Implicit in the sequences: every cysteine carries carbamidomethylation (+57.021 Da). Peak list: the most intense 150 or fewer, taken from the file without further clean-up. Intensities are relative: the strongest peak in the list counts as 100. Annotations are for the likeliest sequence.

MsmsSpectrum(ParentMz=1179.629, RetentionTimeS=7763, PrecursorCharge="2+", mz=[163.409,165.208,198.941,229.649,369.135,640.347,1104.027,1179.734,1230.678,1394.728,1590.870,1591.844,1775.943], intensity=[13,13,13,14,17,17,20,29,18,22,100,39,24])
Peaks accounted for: 1394.728: y13 | 1590.870: y15 +PV | 1775.943: y17 +GQ | 640.347: b8
Possible sequences:
1. ALQAAGAGQPVEGAWERPGLPGLL - 0.60

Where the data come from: The biological source of the sample is Homo sapiens. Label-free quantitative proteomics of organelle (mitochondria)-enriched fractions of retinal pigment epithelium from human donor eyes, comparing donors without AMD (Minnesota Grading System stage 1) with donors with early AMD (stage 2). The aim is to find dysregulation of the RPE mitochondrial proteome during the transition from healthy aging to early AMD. The sample: material: retinal pigment epithelium, organelle-enriched fraction; clinical group: early AMD (Minnesota Grading System stage 2). Protease for the digest: trypsin. Spectra from Orbitrap Fusion Lumos.